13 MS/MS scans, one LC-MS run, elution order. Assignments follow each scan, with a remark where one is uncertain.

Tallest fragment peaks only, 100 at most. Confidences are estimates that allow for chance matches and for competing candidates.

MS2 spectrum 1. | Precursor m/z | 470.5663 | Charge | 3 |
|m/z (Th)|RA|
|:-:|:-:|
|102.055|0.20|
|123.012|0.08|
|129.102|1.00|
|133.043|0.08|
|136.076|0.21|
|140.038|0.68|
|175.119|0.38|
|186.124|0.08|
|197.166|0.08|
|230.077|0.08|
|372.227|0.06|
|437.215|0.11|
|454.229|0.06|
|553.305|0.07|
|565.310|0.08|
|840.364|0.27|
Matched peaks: 133.043 (imm C(cam)), 175.119 (y1), 437.215 (y3), 454.229 (b4-NH3), 553.305 (b5-NH3), 565.310 (y4), 840.364 (y6)
Proposed peptides:
- KLDNVC[Carbamidomethyl]DKFDR (highly likely, 90%)
Neutral mass: 1408.677 Da

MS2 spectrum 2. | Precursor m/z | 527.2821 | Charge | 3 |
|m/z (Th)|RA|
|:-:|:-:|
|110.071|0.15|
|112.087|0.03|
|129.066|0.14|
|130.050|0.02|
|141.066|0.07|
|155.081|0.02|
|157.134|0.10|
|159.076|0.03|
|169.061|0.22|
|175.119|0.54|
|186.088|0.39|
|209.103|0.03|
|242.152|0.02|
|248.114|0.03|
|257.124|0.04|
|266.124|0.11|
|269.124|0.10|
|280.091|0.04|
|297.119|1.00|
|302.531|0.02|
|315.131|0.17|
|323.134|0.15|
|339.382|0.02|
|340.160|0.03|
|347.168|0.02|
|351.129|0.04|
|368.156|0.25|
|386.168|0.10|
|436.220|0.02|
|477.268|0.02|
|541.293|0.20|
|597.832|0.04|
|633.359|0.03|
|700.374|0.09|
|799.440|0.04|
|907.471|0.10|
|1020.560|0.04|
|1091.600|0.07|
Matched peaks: 110.071 (imm H), 112.087 (imm R-NH3), 129.066 (GA internal), 159.076 (a2), 169.061 (b2-H2O), 175.119 (y1), 186.088 (GQ internal), 209.103 (AH internal), 242.152 (AIG internal), 257.124 (GQA internal), 266.124 (GAH internal), 297.119 (b3-H2O), 315.131 (b3), 347.168 (y3), 368.156 (b4-H2O), 386.168 (b4), 477.268 (y8++), 541.293 (y10++), 597.832 (y11++), 633.359 (y12++), 700.374 (y6-NH3), 799.440 (y7-NH3)
Proposed peptides:
- EGQAIGAHVTLRGDR (highly likely, 90%)
Neutral mass: 1578.824 Da

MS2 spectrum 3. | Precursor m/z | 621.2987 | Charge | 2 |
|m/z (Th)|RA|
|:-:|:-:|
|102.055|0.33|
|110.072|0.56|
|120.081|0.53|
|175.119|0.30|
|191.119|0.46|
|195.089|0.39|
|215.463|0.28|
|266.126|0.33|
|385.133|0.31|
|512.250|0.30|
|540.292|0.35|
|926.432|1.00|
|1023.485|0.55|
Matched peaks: 102.055 (imm E), 110.072 (imm H), 120.081 (imm F), 175.119 (y1), 191.119 (a2), 385.133 (PGDD internal), 512.250 (y9++), 540.292 (y4), 926.432 (y8), 1023.485 (y9)
Proposed peptides:
- FAPGDDVVHER (highly likely, 90%)
Neutral mass: 1240.583 Da

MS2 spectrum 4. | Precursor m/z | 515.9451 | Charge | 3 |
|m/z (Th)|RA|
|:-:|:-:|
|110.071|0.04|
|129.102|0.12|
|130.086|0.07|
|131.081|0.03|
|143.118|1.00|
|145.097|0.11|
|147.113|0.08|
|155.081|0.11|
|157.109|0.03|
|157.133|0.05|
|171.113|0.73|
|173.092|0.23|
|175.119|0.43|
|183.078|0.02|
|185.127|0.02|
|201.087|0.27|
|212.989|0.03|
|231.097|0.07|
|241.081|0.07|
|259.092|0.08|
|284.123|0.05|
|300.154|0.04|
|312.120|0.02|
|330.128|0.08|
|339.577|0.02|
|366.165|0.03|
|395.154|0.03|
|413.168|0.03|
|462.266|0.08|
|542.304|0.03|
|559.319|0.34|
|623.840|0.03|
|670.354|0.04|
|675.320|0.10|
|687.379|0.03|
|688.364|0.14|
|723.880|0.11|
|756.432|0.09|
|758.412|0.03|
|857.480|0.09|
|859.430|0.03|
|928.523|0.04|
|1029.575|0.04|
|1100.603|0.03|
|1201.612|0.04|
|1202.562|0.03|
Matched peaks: 143.118 (a2), 145.097 (AT-CO internal), 155.081 (AT-H2O internal), 157.109 (y1-H2O), 171.113 (b2), 173.092 (AT internal), 175.119 (y1), 183.078 (AE-H2O internal), 201.087 (AE internal), 231.097 (EE-CO internal), 241.081 (EE-H2O internal), 259.092 (EE internal), 300.154 (b3), 312.120 (AEE-H2O internal), 330.128 (AEE internal), 542.304 (y4-NH3), 559.319 (y10++), 623.840 (y11++), 688.364 (y12++), 723.880 (y13++), 756.432 (y6-NH3), 857.480 (y7-NH3), 928.523 (y8-NH3), 1029.575 (y9-NH3), 1100.603 (y10-NH3)
Proposed peptides:
- VAEEATATTLRVER (highly likely, 90%)
Neutral mass: 1544.813 Da

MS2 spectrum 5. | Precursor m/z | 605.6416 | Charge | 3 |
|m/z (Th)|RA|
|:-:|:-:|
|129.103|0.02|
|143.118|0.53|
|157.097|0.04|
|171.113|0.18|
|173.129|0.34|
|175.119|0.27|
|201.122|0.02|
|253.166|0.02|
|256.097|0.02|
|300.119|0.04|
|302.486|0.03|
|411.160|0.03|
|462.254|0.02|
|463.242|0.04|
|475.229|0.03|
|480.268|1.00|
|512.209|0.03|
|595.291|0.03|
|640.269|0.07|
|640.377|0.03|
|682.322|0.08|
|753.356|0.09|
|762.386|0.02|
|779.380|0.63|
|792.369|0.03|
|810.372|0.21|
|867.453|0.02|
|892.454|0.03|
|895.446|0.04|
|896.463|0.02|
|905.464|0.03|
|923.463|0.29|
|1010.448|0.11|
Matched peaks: 143.118 (a2), 171.113 (b2), 175.119 (y1), 300.119 (PSD internal), 411.160 (SADH internal), 462.254 (y4-H2O), 463.242 (y4-NH3), 480.268 (y4), 595.291 (y5), 682.322 (b7), 779.380 (y7), 792.369 (b8-H2O), 810.372 (b8), 892.454 (y8), 923.463 (b9)
Proposed peptides:
- AVSADHTQLLPSDPAHR (almost certain, 99%)
Neutral mass: 1813.903 Da

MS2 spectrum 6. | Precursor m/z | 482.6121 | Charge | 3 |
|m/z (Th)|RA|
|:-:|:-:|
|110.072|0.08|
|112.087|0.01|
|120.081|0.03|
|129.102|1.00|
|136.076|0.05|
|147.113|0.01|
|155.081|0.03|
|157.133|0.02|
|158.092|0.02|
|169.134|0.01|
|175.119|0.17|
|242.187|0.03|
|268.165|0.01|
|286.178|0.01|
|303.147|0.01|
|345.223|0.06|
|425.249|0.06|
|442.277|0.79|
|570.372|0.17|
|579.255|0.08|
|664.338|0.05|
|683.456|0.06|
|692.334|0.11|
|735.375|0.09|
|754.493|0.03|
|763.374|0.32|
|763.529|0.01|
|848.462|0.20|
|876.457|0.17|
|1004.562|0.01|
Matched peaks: 112.087 (imm R-NH3), 136.076 (imm Y), 155.081 (PG internal), 158.092 (y1-NH3), 175.119 (y1), 242.187 (IK internal), 268.165 (PGL internal), 303.147 (b2-NH3), 345.223 (y3), 425.249 (y4-NH3), 442.277 (y4), 570.372 (y5), 579.255 (b5), 664.338 (a6), 683.456 (y6), 692.334 (b6), 735.375 (a7), 754.493 (y7), 763.374 (b7), 848.462 (a8), 876.457 (b8)
Proposed peptides:
- YRDSGLAIKPGLR (almost certain, 99%)
Neutral mass: 1444.814 Da

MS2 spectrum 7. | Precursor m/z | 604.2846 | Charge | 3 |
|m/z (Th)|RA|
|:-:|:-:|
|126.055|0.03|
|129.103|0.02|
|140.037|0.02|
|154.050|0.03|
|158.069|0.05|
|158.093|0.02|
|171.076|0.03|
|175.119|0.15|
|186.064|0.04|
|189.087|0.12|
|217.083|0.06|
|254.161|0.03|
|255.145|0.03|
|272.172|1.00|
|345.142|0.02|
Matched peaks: 158.093 (y1-NH3), 175.119 (y1), 189.087 (ES-CO internal), 217.083 (ES internal), 254.161 (y2-H2O), 255.145 (y2-NH3), 272.172 (y2)
Proposed peptides:
- SQAESC[Carbamidomethyl]GVPAPAGQAGAPR (about even, 60%)
Neutral mass: 1809.832 Da

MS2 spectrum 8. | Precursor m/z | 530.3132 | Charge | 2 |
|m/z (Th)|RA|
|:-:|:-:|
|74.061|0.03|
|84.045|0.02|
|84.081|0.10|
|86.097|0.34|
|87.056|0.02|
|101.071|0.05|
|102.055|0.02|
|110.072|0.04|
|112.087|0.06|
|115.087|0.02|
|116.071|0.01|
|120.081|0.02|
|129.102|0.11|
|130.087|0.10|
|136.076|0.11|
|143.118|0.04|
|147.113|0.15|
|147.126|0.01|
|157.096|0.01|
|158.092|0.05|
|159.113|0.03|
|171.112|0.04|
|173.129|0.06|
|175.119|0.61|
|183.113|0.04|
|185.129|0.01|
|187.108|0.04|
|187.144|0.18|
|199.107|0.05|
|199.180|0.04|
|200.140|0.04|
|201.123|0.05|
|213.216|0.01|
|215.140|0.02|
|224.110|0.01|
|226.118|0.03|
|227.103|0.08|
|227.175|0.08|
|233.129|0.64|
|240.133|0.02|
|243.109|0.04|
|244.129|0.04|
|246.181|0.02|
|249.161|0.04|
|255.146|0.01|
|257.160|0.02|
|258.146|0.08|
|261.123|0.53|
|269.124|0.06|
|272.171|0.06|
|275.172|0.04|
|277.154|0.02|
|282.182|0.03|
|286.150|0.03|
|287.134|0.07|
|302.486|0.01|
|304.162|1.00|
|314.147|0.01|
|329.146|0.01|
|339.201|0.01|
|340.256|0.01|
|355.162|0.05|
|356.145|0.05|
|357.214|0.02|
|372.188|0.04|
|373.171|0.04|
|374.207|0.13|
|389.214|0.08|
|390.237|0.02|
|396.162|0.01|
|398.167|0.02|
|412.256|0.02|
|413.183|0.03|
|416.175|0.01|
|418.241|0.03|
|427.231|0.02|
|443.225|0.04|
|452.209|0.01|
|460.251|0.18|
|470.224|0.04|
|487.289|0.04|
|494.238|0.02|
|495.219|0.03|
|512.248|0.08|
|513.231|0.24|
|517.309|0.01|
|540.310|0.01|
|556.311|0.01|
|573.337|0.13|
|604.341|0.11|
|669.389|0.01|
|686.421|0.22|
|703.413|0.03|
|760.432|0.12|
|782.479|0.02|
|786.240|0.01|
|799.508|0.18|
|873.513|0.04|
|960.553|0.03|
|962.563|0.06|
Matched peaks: 86.097 (imm L/I), 112.087 (imm R-NH3), 158.092 (y1-NH3), 159.113 (a2), 175.119 (y1), 187.108 (b2), 282.182 (b3-H2O), 339.201 (b4-H2O), 357.214 (b4), 418.241 (y4), 517.309 (y5), 604.341 (y6), 703.413 (y7), 760.432 (y8), 873.513 (y9), 960.553 (y10)
Proposed peptides:
- VSLGVSVGVSR (highly likely, 95%)
Neutral mass: 1058.612 Da

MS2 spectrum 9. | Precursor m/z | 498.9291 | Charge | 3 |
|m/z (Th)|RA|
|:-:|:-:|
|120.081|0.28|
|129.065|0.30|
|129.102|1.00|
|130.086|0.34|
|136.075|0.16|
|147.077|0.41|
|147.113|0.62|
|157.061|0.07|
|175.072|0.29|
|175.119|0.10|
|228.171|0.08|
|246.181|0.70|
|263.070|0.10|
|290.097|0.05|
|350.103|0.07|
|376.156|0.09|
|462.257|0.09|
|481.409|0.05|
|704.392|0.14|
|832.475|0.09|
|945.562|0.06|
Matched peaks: 129.102 (y1-H2O), 130.086 (y1-NH3), 147.077 (a2), 147.113 (y1), 157.061 (b2-H2O), 175.072 (b2), 228.171 (y2-H2O), 246.181 (y2), 263.070 (DM[Oxidation] internal), 290.097 (b3), 350.103 (SDM[Oxidation] internal), 376.156 (DM[Oxidation]I internal), 462.257 (y4), 704.392 (y6), 832.475 (y7), 945.562 (y8)
Proposed peptides:
- SSDM[Oxidation]ILKLETDVK (almost certain, 99%)
Neutral mass: 1493.765 Da

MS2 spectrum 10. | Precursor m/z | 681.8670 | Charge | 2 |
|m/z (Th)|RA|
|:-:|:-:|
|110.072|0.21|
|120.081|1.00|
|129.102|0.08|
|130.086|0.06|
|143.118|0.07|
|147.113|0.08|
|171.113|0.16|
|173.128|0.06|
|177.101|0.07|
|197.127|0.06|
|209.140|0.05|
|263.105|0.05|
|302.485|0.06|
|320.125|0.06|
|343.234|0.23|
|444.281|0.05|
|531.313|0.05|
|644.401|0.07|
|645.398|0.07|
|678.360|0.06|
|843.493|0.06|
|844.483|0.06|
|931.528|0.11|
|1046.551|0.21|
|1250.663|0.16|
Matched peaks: 120.081 (imm F), 129.102 (y1-H2O), 130.086 (y1-NH3), 143.118 (a2), 147.113 (y1), 171.113 (b2), 197.127 (PV internal), 263.105 (FD internal), 320.125 (GFD internal), 343.234 (y3), 444.281 (y4), 531.313 (y5), 644.401 (y6), 843.493 (y8)
Proposed peptides:
- LGFDSAQLSTPVK (almost certain, 99%)
Neutral mass: 1361.719 Da

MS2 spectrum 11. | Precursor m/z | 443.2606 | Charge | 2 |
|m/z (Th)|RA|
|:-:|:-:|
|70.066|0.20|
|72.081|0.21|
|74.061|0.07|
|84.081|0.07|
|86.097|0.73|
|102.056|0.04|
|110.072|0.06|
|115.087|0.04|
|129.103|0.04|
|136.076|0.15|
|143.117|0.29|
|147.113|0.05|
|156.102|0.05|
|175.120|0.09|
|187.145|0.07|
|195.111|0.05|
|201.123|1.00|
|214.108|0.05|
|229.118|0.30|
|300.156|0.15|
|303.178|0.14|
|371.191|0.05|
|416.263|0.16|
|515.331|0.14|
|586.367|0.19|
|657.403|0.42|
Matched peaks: 72.081 (imm V), 86.097 (imm L/I), 175.120 (y1), 201.123 (a2), 229.118 (b2), 300.156 (b3), 303.178 (y3), 371.191 (b4), 416.263 (y4), 515.331 (y5), 586.367 (y6), 657.403 (y7)
Proposed peptides:
- DIAAVIGAR (about even, 50%)
- DIAAVLGAR (about even, 50%)
Neutral mass: 884.507 Da

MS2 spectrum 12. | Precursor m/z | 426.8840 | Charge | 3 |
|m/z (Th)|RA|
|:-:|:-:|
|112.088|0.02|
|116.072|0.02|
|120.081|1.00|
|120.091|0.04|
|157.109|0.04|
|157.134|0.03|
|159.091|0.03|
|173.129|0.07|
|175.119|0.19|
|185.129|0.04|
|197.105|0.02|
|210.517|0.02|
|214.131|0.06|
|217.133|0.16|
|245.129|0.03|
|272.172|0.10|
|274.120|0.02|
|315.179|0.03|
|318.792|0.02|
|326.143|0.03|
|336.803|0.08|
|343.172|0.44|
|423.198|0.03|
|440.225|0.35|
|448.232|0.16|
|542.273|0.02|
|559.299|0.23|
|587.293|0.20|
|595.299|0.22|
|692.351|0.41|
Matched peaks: 112.088 (imm R-NH3), 120.081 (imm F), 157.109 (y1-H2O), 159.091 (imm W), 175.119 (y1), 197.105 (b2-NH3), 214.131 (b2), 217.133 (PF-CO internal), 245.129 (PF internal), 274.120 (SW internal), 315.179 (a3), 326.143 (b3-NH3), 343.172 (b3), 423.198 (b4-NH3), 440.225 (b4), 448.232 (y3), 559.299 (a5), 587.293 (b5), 595.299 (y4), 692.351 (y5)
Proposed peptides:
- RGEPFPFSWR (almost certain, 99%)
Neutral mass: 1277.630 Da

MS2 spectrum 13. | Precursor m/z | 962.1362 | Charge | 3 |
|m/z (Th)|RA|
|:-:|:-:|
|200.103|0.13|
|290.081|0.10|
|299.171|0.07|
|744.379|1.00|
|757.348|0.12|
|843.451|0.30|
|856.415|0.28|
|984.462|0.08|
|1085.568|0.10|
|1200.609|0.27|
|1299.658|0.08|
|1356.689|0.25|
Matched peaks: 200.103 (QA internal), 290.081 (C[Carbamidomethyl]E internal), 299.171 (AVQ internal), 744.379 (y6), 757.348 (b7), 843.451 (y7), 856.415 (b8), 984.462 (b9), 1085.568 (y9), 1200.609 (y10), 1299.658 (y11), 1356.689 (y12)
Proposed peptides:
- GDRDELAVQAAC[Carbamidomethyl]ELGVDEIVPWQASR (highly likely, 90%)
Neutral mass: 2883.387 Da

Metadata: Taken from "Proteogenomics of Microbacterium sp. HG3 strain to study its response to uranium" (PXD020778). The sample was taken from Microbacterium sp. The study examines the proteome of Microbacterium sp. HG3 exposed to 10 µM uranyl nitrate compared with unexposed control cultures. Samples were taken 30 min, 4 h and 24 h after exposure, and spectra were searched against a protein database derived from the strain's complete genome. The digest was prepared with trypsin. Recorded on Q Exactive HF.